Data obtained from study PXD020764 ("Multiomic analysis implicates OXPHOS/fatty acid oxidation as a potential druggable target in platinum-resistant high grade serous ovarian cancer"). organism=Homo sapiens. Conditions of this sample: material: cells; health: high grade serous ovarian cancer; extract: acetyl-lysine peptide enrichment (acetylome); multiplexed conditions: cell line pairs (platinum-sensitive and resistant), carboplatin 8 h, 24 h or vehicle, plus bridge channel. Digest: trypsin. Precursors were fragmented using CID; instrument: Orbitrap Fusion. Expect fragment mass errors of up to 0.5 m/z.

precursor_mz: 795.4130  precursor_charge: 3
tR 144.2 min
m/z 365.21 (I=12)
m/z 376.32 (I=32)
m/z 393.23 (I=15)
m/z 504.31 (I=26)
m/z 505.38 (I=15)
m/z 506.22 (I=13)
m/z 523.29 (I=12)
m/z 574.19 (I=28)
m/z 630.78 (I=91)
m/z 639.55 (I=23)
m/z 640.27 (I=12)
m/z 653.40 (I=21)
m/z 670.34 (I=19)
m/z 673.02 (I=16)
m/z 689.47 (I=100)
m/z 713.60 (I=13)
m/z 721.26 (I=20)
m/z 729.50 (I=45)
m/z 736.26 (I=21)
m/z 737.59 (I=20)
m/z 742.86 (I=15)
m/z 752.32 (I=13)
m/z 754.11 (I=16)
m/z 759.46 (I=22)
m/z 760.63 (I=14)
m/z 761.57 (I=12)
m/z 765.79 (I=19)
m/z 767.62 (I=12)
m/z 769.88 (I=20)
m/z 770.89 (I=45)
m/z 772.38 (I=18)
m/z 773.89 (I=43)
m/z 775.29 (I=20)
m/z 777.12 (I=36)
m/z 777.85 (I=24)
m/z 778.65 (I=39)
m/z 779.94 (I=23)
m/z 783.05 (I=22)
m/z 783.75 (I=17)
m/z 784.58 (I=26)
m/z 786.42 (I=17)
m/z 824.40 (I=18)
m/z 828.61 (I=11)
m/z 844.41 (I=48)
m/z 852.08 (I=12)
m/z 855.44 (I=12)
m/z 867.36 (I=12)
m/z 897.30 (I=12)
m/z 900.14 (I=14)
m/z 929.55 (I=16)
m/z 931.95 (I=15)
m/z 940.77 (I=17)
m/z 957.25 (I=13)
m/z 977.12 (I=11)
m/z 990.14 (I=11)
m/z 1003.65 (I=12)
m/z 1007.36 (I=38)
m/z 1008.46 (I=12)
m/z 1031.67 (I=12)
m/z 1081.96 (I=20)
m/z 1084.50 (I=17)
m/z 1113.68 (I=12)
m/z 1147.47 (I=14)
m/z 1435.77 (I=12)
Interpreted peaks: y1+ +K[TMT6plex] 376.32; y2+ +Q 504.31; y4+ +PQ 729.50; y4++ 365.21; y5+ +D 844.41; y6+ +Y 1007.36; b8++ 640.27; b9++ +V 689.47; b10++ +Y 770.89; b11++ +D 828.61; b7-H2O+ 1147.47; b8-H2O++ 630.78; b13-H2O++ 931.95; y6+ 13C 1008.46
Candidate peptides:
* [TMT6plex]-EDFFFYSLVYDPQQK[TMT6plex], 0.90
PTMs: a TMT 6/10/11-plex tag on the N-terminus and a TMT 6/10/11-plex tag on K15
Explained intensity: 36%
From protein: Metastasis-associated protein MTA1 (MTA1, Q13330)
Precursor neutral mass: 2383.217 Da